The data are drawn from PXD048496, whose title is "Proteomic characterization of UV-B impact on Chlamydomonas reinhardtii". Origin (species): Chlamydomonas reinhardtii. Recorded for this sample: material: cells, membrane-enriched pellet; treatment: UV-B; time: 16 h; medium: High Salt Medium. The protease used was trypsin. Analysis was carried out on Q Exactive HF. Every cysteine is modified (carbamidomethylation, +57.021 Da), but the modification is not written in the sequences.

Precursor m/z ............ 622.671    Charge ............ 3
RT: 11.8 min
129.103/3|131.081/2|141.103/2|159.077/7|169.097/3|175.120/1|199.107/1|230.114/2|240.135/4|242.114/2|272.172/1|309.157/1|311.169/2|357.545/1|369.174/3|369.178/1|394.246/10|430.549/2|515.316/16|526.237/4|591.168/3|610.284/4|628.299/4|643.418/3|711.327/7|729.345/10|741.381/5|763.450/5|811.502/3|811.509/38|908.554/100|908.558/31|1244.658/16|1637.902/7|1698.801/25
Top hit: SAAPAAETSATPPAKPATVK, highly likely
PTMs: none
Elemental formula: C81H136N22O28
Bonds covered: 6 of 19
Precursor neutral mass: 1864.991 Da
Order not fixed by the main ion series: S1-A2, P4-T11, P13-A14, P16-K20
Annotation: 129.103 = y1-H2O, 131.081 = a2, 159.077 = b2, 230.114 = b3, 309.157 = b4-H2O, 515.316 = y5, 643.418 = y6, 811.502 = y8, 908.558 = y9